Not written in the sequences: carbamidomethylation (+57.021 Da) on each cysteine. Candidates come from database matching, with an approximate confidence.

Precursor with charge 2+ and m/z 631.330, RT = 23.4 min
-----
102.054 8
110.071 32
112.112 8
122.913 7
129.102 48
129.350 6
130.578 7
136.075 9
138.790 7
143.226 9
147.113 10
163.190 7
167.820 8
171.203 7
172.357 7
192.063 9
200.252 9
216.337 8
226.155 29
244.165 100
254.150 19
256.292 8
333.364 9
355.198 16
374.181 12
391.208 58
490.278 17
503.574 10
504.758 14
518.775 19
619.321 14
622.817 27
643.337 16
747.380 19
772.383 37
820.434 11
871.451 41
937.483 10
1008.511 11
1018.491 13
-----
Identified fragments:
y1+ +K 147.113
y2+ +P 244.165
y7+ 643.337
y8+ +E 772.383
y9+ +V 871.451
y10+ +H 1008.511
y10++ 504.758
b2+ +[+26.0157]-LN 254.150
b3+ +H 391.208
b4+ +V 490.278
b5+ +E 619.321
b7+ +GA 747.380
b10+ +AAE 1018.491
y1-H2O+ 129.102
y3-H2O+ 355.198
b3-NH3+ 374.181
a1+ 112.112
a2+ 226.155
precursor-NH3++ 622.817
imm(E) 102.054
imm(H) 110.071
Best hit: [+26.0157]-LNHVEGAAAEPK
Assignment confidence: 0.85
Alternative assignments: none
PTMs: an acetaldehyde adduct on the N-terminus
Monoisotopic mass: 1260.6462 Da
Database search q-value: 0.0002
Precursor neutral mass: 1260.645 Da

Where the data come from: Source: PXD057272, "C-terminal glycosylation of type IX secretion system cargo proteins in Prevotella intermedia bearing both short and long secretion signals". The sample under study is from Prevotella intermedia ATCC 25611 = DSM 20706. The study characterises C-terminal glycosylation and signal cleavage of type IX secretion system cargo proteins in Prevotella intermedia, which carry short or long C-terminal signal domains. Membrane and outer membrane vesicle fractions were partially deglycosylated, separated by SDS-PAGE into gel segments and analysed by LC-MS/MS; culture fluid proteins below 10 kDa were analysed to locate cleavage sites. Experimental condition: strain: ATCC 25611; medium: brain-heart infusion and tryptic soy broth with hemin, vitamin K and cysteine; time: 24 h growth. Digested with trypsin. Instrument: Orbitrap Fusion Lumos.